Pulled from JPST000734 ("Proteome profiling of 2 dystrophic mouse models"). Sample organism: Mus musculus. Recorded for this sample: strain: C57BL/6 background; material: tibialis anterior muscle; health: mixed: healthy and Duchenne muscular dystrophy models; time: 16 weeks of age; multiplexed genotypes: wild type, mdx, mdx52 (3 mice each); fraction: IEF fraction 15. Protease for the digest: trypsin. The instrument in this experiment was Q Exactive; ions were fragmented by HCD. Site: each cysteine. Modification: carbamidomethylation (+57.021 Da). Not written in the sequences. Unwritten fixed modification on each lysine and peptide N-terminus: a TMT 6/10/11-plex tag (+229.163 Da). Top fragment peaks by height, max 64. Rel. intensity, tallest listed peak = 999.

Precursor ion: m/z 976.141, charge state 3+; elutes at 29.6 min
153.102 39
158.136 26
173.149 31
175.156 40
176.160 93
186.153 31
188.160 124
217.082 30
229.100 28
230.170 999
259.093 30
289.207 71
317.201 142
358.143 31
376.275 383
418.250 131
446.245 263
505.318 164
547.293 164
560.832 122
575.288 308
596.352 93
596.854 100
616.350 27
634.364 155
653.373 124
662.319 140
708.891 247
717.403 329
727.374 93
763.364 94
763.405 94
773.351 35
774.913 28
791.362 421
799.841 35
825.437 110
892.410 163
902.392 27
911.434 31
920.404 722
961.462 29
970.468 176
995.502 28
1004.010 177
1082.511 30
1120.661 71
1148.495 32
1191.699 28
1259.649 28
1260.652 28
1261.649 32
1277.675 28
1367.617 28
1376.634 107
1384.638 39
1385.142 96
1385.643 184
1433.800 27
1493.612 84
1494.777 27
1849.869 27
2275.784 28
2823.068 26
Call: SEESEEPMETDQNAKEEEK
Reliability: 0.99
Not ruled out: n/a
PTMs: only the fixed ones
Molecular formula: C112[13C]12H199N26[15N]3O49S
Bond coverage: 17 of 18
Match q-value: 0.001
Residues the ladder does not order: P7-M8
Fragment ions: 217.082 = ES internal, 229.100 = PM internal, 230.170 = whole tag, 259.093 = EE internal, 289.207 = a1+, 317.201 = b1+, 358.143 = EPM internal, 376.275 = y1+, 418.250 = a2+, 446.245 = b2+, 505.318 = y2+, 547.293 = a3+, 560.832 = y5++, 575.288 = b3+, 596.352 = y6++, 596.854 = y6++ isotope, 616.350 = y3-H2O+, 634.364 = y3+, 653.373 = y7++, 662.319 = b4+, 708.891 = y8-NH3++, 717.403 = y8++, 763.364 = a5+, 763.405 = y4+, 773.351 = b5-H2O+, 774.913 = y9++, 791.362 = b5+, 825.437 = y10++, 892.410 = a6+, 902.392 = b6-H2O+, 920.404 = b6+, 970.468 = precursor-NH3+++, 995.502 = y13-NH3++, 1004.010 = y13++, 1082.511 = b15++, 1120.661 = y5+, 1148.495 = b8+, 1191.699 = y6+, 1433.800 = y8+, 1493.612 = b11+